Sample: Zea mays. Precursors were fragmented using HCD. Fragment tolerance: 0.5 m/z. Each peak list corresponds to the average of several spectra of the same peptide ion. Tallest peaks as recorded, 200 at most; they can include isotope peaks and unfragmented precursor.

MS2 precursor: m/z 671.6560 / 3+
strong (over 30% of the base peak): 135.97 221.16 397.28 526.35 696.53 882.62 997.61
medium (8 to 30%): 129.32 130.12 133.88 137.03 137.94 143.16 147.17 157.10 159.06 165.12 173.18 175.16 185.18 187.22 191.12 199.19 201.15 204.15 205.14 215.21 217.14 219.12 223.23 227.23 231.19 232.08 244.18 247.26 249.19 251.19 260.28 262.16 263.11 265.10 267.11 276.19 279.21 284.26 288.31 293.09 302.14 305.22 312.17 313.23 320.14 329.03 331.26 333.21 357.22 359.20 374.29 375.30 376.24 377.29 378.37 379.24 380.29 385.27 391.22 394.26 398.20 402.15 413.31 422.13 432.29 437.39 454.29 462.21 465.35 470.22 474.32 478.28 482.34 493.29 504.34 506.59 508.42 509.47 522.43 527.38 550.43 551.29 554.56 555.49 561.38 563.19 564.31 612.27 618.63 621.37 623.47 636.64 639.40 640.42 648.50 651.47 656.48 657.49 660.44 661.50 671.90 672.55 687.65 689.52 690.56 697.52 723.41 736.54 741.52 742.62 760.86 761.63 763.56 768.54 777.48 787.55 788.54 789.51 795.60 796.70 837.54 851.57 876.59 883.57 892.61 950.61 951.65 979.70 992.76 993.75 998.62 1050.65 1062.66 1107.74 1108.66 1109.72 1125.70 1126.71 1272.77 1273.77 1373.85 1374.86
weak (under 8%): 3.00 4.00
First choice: GGFC[+57.0215]AFTFQDSVGIEHLK - secure
Molecular formula: C91H133N23O27S
Calculated mass: 2011.9462 Da
Bond coverage: 14 of 17
Labelled peaks: {"147.17": "y1", "260.28": "y2", "397.28": "y3", "526.35": "y4", "639.40": "y5", "696.53": "y6", "795.60": "y7", "882.62": "y8", "997.61": "y9", "1125.70": "y10", "1272.77": "y11", "1373.85": "y12", "876.59": "y15^2", "262.16": "b3", "493.29": "b5", "508.42": "y4-18", "244.18": "b3-18", "723.41": "b7-18", "527.38": "y4 iso1", "697.52": "y6 iso1", "883.57": "y8 iso1", "998.62": "y9 iso1", "1126.71": "y10 iso1", "1273.77": "y11 iso1", "1374.86": "y12 iso1"}